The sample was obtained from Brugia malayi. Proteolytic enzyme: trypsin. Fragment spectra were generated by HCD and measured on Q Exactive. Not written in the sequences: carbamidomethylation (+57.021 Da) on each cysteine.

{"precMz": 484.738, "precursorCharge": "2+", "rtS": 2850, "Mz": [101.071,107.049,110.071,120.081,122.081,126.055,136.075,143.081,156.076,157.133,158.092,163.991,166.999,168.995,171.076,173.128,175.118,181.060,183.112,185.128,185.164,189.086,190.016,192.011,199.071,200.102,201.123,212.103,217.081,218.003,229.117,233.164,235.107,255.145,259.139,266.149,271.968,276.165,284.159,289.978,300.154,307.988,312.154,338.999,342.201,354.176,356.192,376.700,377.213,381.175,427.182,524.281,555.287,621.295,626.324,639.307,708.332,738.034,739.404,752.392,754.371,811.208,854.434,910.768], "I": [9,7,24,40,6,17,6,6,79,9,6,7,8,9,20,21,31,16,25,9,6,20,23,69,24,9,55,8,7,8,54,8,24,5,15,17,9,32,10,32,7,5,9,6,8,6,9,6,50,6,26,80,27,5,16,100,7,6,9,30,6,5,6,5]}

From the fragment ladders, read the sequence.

Given a precursor m/z of 484.738 and a charge of 2+, the neutral mass equals 967.461 Da.

From the C-terminus, the y series, with water plus one proton (19.018) as its origin:
y1 175.118: +156.100 = R
y2 276.165: +101.047 = T
y3 377.213: +101.048 = T
y4 524.281: +147.068 = F
y5 639.307: +115.026 = D
y6 752.392: +113.085 = L/I
Subtracting the last y ion from MH+: 216.08 = tentatively D + T, or E + S, order unknown

From these steps alone: <gap 216.08>LDFTTR. Each L may be isoleucine.

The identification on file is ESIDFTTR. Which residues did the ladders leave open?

ES weighs 216.075, for the gap of 216.08.
Its calculated mass is 967.461 Da, and the precursor gives 967.461.

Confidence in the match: 0.99
Peak assignments:
mz,ion
175.118,y1 +R
276.165,y2 +T
377.213,y3 +T
524.281,y4 +F
639.307,y5 +D
752.392,y6 +I
376.700,y6 2+
217.081,b2 +ES
158.092,y1-NH3
259.139,y2-NH3
621.295,y5-H2O
199.071,b2-H2O
312.154,b3-H2O
427.182,b4-H2O
189.086,a2
120.081,imm F